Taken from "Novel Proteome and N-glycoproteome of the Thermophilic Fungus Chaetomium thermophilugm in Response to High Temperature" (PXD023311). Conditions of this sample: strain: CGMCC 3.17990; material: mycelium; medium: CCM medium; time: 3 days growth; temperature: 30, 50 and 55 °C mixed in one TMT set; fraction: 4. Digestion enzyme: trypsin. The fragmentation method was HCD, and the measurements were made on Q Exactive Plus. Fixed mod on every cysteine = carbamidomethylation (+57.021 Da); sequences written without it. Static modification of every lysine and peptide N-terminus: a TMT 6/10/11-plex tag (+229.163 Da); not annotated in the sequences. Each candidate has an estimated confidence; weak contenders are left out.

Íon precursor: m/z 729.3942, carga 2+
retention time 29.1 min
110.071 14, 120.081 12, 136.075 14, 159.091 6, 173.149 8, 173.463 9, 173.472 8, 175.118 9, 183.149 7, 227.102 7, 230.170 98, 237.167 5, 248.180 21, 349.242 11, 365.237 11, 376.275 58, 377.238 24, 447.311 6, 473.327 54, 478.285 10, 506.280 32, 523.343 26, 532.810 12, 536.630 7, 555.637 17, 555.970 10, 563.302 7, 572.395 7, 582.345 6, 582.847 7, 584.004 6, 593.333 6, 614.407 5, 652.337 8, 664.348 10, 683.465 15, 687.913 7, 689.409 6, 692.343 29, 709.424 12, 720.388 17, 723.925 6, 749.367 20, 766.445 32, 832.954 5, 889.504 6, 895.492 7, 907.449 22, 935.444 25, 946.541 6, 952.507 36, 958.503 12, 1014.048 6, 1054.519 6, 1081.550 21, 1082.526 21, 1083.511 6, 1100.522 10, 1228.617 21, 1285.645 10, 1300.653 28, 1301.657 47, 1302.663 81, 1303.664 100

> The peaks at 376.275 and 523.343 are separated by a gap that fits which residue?
The step is 147.068; phenylalanine (F) has residue mass 147.068 and matches it.

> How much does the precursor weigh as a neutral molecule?
1456.774 Da, where the mass equals 2 times (m/z − 1.00728).

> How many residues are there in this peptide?
Peptide length = 8 residues.

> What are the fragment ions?
y1 +K at 376.275, y2 +F at 523.343, y3 +W at 709.424, y4 +G at 766.445, y5 +E at 895.492, y6 +G at 952.507, y7 +E at 1081.550, b1 +F at 377.238, b2 +E at 506.280, b3 +G at 563.302, b4 +E at 692.343, b5 +G at 749.367, b6 +W at 935.444, a1 at 349.242, a2 at 478.285, a4 at 664.348, a6 at 907.449, prec-H2O²⁺ at 720.388, immonium F at 120.081, immonium W at 159.091, cleaved tag at 230.170

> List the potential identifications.
1. FEGEGWFK: 99%

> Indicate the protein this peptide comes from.
Uncharacterized protein (CTHT_0057610, G0SCL0, Chaetomium thermophilum), residues 145 to 152.

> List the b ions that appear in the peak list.
b1, b2, b3, b4, b5 and b6.

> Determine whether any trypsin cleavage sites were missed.
Zero.